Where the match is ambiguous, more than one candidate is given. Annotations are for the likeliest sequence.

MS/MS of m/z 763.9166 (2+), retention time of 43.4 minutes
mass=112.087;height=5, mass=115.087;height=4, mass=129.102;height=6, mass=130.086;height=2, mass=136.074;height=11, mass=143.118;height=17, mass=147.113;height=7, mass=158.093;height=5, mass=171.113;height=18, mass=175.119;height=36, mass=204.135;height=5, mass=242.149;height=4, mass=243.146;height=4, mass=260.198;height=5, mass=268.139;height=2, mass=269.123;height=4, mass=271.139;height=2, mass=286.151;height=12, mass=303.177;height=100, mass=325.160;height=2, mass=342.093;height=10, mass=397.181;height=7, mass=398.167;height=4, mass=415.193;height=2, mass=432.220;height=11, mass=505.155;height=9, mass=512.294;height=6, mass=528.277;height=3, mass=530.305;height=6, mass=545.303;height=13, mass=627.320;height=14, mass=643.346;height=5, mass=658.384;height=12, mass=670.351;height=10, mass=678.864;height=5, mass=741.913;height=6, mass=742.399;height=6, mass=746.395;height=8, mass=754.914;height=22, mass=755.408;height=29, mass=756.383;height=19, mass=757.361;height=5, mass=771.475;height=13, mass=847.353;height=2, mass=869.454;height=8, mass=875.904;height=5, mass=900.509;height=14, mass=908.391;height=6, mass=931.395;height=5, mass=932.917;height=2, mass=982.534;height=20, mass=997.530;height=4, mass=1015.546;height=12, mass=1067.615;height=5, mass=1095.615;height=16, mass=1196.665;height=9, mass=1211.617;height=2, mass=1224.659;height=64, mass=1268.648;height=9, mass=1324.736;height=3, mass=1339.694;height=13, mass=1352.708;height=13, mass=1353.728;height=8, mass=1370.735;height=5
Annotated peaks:
imm R-NH3: 112.087
a2: 143.118
y1-NH3: 158.093
b2: 171.113
y1: 175.119
b3: 242.149
y2-NH3: 286.151
y2: 303.177
y3-NH3: 415.193
y3: 432.220
b6: 512.294
y4-NH3: 528.277
y4: 545.303
b7: 627.320
y11++: 643.346
y5: 658.384
y12-NH3++: 670.351
y12++: 678.864
precursor-H2O++: 754.914
precursor-NH3++: 755.408
y6: 771.475
b9: 869.454
y7: 900.509
b10: 982.534
y8-H2O: 997.530
y8: 1015.546
a11: 1067.615
b11: 1095.615
a12: 1196.665
b12: 1224.659
y11-NH3: 1268.648
y12-NH3: 1339.694
b13: 1352.708
Rank 1: AVAGGRDELIIEQR [firm]
Chemical formula: C64H111N21O22 | Monoisotopic mass: 1525.8213 Da | Mass error: -1.7 ppm | Matched intensity: 76% | Cleavages seen: 10 of 13 | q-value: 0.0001

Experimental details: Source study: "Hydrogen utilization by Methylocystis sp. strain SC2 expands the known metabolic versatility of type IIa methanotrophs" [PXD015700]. The sample comes from Methylocystis hydrogenophila. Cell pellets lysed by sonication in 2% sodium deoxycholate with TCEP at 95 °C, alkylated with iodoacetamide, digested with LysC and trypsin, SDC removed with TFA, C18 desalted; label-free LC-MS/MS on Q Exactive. Experimental condition: strain: SC2; material: cells. The proteins were cleaved with trypsin. Acquired on Q Exactive.